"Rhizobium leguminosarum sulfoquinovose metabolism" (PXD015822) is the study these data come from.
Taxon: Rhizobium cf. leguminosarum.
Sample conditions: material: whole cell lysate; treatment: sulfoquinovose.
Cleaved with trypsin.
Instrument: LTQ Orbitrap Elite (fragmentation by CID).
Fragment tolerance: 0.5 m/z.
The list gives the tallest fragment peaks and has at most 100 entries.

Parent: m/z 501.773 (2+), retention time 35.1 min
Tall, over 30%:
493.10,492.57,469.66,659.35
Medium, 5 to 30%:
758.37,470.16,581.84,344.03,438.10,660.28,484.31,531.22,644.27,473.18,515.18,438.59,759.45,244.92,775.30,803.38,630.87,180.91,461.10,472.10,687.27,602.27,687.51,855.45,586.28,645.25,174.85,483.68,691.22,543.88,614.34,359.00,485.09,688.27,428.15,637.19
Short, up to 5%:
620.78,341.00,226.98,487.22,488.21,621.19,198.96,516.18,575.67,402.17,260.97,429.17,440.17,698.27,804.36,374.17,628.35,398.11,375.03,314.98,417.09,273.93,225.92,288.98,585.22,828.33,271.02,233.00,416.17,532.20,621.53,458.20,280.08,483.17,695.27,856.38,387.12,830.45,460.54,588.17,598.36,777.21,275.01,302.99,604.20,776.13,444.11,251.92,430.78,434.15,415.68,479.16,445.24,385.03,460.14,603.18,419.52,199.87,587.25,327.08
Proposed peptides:
#1 M(+15.99)PVGSGALVR	0.99
Modifications: oxidation on M1
Calculated mass: 1001.5328 Da
Explained intensity: 33%
Bond coverage: 8 of 9
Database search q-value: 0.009
Observed mass: 1001.531 Da
Order not shown by the fragments: L8-V9
Fragment matches:
- 226.98: b2-18
- 244.92: b2
- 344.03: b3
- 387.12: y3
- 440.17: y4-18
- 458.20: y4
- 470.16: b5-18
- 492.57: precursor-18(2+)
- 515.18: y5
- 516.18: y5+i
- 585.22: y6-17
- 602.27: y6
- 603.18: y6+i
- 659.35: y7
- 660.28: y7+i
- 758.37: y8
- 759.45: y8+i
- 828.33: b9
- 855.45: y9
- 856.38: y9+i